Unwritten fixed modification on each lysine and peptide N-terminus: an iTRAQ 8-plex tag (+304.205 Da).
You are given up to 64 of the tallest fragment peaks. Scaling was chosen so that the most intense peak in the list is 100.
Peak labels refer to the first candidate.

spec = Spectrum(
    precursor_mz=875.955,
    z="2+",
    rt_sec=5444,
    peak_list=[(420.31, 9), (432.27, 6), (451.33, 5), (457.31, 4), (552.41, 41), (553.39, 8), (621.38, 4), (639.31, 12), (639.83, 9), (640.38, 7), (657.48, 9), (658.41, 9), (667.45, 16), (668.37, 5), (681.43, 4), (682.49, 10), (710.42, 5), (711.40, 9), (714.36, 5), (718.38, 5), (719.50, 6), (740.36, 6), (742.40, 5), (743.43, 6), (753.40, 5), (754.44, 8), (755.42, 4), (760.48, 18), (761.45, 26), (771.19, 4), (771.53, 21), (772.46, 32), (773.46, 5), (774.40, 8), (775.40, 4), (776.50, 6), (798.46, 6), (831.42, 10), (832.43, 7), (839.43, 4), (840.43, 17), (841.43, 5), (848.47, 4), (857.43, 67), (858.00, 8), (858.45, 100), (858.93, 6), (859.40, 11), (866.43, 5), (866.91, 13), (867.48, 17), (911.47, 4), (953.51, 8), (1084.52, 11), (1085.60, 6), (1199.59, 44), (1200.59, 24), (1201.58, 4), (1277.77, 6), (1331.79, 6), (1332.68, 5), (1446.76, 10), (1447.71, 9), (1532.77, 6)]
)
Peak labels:
- 451.33: y1+ +K
- 552.41: y2+ +T
- 667.45: y3+ +N(+0.98)
- 798.46: y4+ +M
- 911.47: y5+ +L
- 1331.79: y8+ +YQE
- 420.31: b1+ +D
- 711.40: b3+ +YQ
- 840.43: b4+ +E
- 953.51: b5+ +L
- 1084.52: b6+ +M
- 1199.59: b7+ +N(+0.98)
- 657.48: y8-H2O++
- 866.91: prec-H2O++
- 553.39: y2+ 13C
- 668.37: y3+ 13C
- 841.43: b4+ 13C
- 1085.60: b6+ 13C
- 1200.59: b7+ 13C
- 1332.68: y8+ 13C
Proposed sequence: DYQELMN(+0.98)TK
Reliability: almost certain, 99%
Modified residues: deamidation on N7
Formula: C62[13C]14H123N17[15N]2O25S
Monoisotopic mass: 1749.9069 Da
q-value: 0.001
Protein: Keratin, type II cytoskeletal 1 (KRT1, P04264)
Protein positions: 464-472
Protein's organism: Homo sapiens

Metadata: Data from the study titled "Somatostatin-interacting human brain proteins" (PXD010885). Source species: Homo sapiens. Sample conditions: material: brain frontal lobe extract; clinical group: non-dementia postmortem; extract: streptavidin affinity capture eluate with biotinylated somatostatin peptide baits; mixed baits: SST28, SST14, SST14Δ7–10 control. Proteins were digested with trypsin. Setup: Orbitrap Fusion ETD, CID. Low-resolution MS/MS; allow 0.5 m/z on fragment masses.